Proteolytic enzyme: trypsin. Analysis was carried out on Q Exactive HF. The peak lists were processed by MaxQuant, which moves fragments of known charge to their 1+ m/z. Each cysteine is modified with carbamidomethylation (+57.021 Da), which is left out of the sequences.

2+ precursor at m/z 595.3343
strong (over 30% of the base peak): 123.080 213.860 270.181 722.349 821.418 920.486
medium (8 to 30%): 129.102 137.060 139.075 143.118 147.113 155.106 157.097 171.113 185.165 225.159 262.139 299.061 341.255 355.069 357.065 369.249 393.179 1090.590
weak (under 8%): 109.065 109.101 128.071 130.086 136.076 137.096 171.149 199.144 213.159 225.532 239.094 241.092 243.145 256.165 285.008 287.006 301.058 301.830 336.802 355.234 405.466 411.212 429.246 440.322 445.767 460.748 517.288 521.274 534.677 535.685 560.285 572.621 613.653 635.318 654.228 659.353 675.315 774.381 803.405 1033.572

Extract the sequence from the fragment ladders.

The neutral mass calculated from the precursor m/z 595.3343 and charge 2+ is 1188.654 Da.

y ions in order from the C-terminus, measured from water plus a proton (19.018):
y1 147.113: +128.095 = K
y2 262.139: +115.026 = D
y3 393.179: +131.040 = M
y4 521.274: +128.095 = K
y5 635.318: +114.044 = N
y6 722.349: +87.031 = S
y7 821.418: +99.069 = V
y8 920.486: +99.068 = V
y9 1033.572: +113.086 = L/I
y10 1090.590: +57.018 = G
The gap from the last y ion to the whole peptide (MH+) is 99.07, which corresponds to V

The b ions, taken from the N-terminus, build up from a proton (1.007):
b? 157.097: +156.090 = a gap that fits R, or G + V (order open)
b? 270.181: +113.084 = L/I
b? 369.249: +99.068 = V

matched_peptide = VGIVVSNKMDK; calculated_mass = 1188.654 Da. Telling L from I takes more than these masses.

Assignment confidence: 0.99
Peak identities: y7 = 821.418, y6 = 722.349, b3 = 270.181, y8 = 920.486, b4 = 369.249, a2 = 129.102, a4 = 341.255, y2 = 262.139, y1 = 147.113, b2 = 157.097, int IV-28 = 185.165, int GI-28 = 143.118, y3 = 393.179, int GI = 171.113, y10 = 1090.590, int VV-28 = 171.149, y9^2 = 517.288, int IV = 213.159, y1-17 = 130.086, y8^2 = 460.748, y4 = 521.274, y5 = 635.318, y7-18 = 803.405, int NK = 243.145, y7^2 = 411.212, y9 = 1033.572, int VV = 199.144, int VSNK = 429.246